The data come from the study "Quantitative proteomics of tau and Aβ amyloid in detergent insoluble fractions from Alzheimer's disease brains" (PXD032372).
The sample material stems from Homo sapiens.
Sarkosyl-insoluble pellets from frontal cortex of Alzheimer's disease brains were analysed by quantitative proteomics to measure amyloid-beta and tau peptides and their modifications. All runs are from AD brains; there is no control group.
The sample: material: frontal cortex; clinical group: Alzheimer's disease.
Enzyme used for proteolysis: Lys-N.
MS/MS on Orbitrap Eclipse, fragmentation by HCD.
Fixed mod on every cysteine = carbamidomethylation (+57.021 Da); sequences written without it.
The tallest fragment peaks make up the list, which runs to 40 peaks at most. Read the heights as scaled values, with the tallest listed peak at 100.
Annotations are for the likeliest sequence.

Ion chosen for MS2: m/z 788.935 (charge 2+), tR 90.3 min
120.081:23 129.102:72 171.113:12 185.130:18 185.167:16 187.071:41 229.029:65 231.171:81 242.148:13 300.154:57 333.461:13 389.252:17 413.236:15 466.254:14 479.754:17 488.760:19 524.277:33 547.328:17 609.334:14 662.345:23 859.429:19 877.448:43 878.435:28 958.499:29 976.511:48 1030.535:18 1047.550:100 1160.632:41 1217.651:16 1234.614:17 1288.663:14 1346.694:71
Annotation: 120.081 -> immonium F | 171.113 -> internal VA | 185.130 -> internal AL | 187.071 -> internal AD | 231.171 -> y2 | 242.148 -> internal ALG | 300.154 -> internal LGE | 389.252 -> b3 | 479.754 -> b9-H2O 2+ | 488.760 -> b9 2+ | 524.277 -> b10 2+ | 547.328 -> b5 | 609.334 -> b12 2+ | 662.345 -> b6 | 859.429 -> b8-H2O | 877.448 -> b8 | 958.499 -> b9-H2O | 976.511 -> b9 | 1030.535 -> y10 | 1047.550 -> b10 | 1160.632 -> b11 | 1217.651 -> b12 | 1346.694 -> b13
Proposed peptides:
- KFISADQSVALGELV (0.99)
Mods: none | Molecular formula: C71H117N17O23 | Bonds covered: 9 of 14 | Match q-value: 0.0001 | Taxon: Homo sapiens | Order taken from the database: K1-I3, S4-A5, Q7-S8, L14-V15